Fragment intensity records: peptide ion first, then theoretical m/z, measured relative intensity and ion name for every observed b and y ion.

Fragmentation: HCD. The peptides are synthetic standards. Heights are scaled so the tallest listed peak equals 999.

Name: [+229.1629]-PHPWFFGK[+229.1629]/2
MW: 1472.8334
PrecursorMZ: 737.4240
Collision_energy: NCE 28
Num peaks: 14
327.22 30 b1
376.28 120 y1
433.30 160 y2
464.28 669 b2
561.33 50 b3
580.37 180 y3
727.43 240 y4
747.41 70 b4
894.48 70 b5
913.51 130 y5
1010.57 999 y6
1041.55 30 b6
1098.57 30 b7
1147.62 50 y7

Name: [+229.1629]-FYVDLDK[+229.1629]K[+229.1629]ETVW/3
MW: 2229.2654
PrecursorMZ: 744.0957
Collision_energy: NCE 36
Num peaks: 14
377.24 699 b1
540.30 400 b2
624.89 999 y6++
639.37 200 b3
670.39 200 b7++
682.40 699 y7++
738.94 799 y8++
754.40 999 b4
796.46 200 y9++
845.99 200 y10++
867.48 100 b5
891.51 200 y5
927.52 400 y11++
982.51 599 b6

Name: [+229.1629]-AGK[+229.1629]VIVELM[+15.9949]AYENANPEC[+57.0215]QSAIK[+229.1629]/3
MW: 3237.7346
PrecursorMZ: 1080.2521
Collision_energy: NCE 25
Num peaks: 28
376.28 370 y1
489.36 120 y2
560.40 100 y3
578.38 70 b7++
581.31 330 y8++
634.92 130 b8++
638.33 110 y9++
647.43 110 y4
708.44 150 b9++
743.96 160 b10++
775.49 80 y5
825.49 190 b11++
890.01 230 b12++
935.52 120 y6
947.03 230 b13++
982.55 569 b14++
1039.57 999 b15++
1064.56 70 y7
1152.62 80 b17++
1155.75 50 b7
1161.61 849 y8
1232.63 50 b18++
1275.66 350 y9
1296.66 60 b19++
1346.69 70 y10
1432.24 90 b22++
1460.74 100 y11
1589.78 60 y12

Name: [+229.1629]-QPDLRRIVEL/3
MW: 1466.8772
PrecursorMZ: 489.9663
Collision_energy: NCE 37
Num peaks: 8
132.10 50 y1
358.23 230 b1
393.25 629 y6++
449.80 999 y7++
455.28 10 b2
555.84 20 y9++
570.31 579 b3
629.40 10 y5

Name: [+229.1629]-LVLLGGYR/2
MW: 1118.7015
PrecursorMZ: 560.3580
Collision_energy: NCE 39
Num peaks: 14
175.12 809 y1
338.18 50 y2
343.25 859 b1
395.20 60 y3
442.32 749 b2
452.23 200 y4
555.41 999 b3
565.31 270 y5
668.49 400 b4
678.39 420 y6
725.51 280 b5
777.46 649 y7
782.53 609 b6
945.60 150 b7

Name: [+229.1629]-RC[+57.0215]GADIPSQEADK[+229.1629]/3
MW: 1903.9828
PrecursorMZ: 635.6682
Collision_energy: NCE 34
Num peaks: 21
346.19 22 y4++
376.28 163 y1
395.20 999 b5++
410.22 11 y5++
451.74 152 b6++
491.30 109 y2
500.27 87 b7++
502.27 152 y7++
543.78 54 b8++
562.34 185 y3
607.81 109 b9++
672.33 141 b10++
691.38 130 y4
707.85 33 b11++
765.36 54 b12++
789.39 163 b5
819.44 33 y5
902.47 76 b6
906.47 65 y6
1003.53 76 y7
1116.61 65 y8